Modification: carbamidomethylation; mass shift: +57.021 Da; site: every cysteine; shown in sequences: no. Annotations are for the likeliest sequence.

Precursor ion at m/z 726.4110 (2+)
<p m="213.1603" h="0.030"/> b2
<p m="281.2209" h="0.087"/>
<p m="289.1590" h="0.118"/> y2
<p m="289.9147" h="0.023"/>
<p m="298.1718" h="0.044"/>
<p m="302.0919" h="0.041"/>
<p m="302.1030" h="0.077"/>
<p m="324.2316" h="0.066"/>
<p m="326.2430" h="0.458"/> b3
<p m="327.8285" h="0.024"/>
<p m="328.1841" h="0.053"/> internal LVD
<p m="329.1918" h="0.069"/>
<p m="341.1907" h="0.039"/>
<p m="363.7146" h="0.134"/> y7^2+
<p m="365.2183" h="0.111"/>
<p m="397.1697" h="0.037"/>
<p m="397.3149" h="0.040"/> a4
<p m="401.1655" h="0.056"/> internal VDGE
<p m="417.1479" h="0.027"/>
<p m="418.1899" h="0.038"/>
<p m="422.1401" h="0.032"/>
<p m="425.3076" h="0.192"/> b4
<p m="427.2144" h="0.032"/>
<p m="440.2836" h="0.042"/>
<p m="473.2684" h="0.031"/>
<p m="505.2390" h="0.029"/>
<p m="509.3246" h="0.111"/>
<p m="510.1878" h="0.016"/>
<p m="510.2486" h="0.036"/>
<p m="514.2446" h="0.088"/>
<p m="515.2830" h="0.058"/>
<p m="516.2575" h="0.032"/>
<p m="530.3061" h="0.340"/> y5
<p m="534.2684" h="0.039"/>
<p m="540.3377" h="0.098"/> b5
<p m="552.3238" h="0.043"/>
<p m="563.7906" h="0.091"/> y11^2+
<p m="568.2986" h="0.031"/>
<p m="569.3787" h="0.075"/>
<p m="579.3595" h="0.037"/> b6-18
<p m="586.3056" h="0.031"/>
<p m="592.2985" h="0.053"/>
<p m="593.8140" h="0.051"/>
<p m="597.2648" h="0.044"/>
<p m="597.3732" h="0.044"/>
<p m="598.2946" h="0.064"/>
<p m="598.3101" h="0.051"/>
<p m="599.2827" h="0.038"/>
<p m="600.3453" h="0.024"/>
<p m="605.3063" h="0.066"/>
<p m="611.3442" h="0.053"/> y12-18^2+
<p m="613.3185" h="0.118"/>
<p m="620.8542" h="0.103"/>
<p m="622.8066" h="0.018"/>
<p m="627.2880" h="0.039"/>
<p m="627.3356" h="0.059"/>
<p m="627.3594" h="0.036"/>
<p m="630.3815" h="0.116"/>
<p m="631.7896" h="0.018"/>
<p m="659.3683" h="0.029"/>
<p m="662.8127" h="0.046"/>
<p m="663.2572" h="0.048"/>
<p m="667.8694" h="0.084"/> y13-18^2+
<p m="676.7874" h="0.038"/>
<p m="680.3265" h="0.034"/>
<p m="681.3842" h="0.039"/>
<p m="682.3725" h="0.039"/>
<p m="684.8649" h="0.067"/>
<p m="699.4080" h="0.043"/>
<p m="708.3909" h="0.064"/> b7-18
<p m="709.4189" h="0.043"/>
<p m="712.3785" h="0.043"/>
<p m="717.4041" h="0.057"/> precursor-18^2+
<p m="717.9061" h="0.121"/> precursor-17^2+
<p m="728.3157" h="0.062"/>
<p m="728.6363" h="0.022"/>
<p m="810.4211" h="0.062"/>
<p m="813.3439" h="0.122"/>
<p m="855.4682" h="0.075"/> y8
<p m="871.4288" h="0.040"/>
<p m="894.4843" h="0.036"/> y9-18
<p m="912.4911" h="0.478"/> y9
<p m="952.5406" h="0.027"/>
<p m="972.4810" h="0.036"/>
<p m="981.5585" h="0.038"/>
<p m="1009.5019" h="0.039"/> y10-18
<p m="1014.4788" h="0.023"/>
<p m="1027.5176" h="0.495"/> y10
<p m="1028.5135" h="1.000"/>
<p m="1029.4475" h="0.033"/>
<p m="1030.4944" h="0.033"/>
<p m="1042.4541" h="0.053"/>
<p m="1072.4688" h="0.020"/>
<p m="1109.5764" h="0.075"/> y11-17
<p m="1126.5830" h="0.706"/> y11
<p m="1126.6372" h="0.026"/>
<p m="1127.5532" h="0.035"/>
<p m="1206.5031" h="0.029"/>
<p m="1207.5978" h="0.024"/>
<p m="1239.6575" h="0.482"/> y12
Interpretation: VLLVDGEPVGAINR
Confidence in the match: 0.99
Alternatives: none
Molecular formula: C64H110N18O20 | Monoisotopic mass: 1450.8144 Da | Precursor error: -4.8 ppm | Matched intensity: 49% | Backbone bonds with an ion: 8 of 13 | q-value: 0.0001 | From protein: Glutathione synthetase (gshB, Q9ABS9) | Protein positions: 212-225 | Precursor neutral mass: 1450.807 Da | Stretches of unproven order: V1-L2, P8-V9, G10-I12, N13-R14

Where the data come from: Material from Caulobacter vibrioides NA1000 was analysed. Recorded for this sample: strain: NA1000; medium: PYE. For digestion, trypsin was used. Tandem mass spectra were obtained on timsTOF Pro.